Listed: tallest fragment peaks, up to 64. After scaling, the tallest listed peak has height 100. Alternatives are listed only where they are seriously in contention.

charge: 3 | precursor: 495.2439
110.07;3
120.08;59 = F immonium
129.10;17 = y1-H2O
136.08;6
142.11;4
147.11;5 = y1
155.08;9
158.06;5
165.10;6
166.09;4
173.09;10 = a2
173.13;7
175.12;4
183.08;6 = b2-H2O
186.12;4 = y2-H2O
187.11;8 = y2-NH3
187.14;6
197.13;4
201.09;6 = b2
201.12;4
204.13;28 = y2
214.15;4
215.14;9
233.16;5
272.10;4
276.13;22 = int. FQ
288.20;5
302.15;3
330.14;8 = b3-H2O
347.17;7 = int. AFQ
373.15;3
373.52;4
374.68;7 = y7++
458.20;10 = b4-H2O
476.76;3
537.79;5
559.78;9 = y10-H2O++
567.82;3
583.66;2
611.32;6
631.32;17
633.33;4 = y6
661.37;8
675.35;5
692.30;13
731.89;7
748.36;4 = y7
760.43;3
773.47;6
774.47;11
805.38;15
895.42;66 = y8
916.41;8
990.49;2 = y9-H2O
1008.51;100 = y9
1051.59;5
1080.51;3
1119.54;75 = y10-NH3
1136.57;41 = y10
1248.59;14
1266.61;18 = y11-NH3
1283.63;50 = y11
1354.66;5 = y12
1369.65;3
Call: EAFQLFDRTGDGK (0.99)
Modifications: none | Share of listed intensity explained: 71% | Protein match: Myosin light polypeptide 6 (Myl6, Q60605) | Organism: Mus musculus

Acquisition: The origin of the sample is Mus musculus. The study identifies proteins interacting with the coinhibitory receptor PD-1 in primary mouse CD4+ effector T cells by affinity purification of endogenously Twin-Strep-tagged PD-1 followed by mass spectrometry. Cells from PD-1-OST knock-in mice and from wild-type control mice were left unstimulated or treated with pervanadate for 2, 5 or 15 min, in three independent biological replicates. The sample: material: CD4+ effector T cells; extract: Strep-Tactin affinity purification of PD-1 complexes. Digestion: trypsin. The instrument used was Orbitrap Fusion Lumos. Fragments with a clear isotope pattern were recalculated as singly charged ions.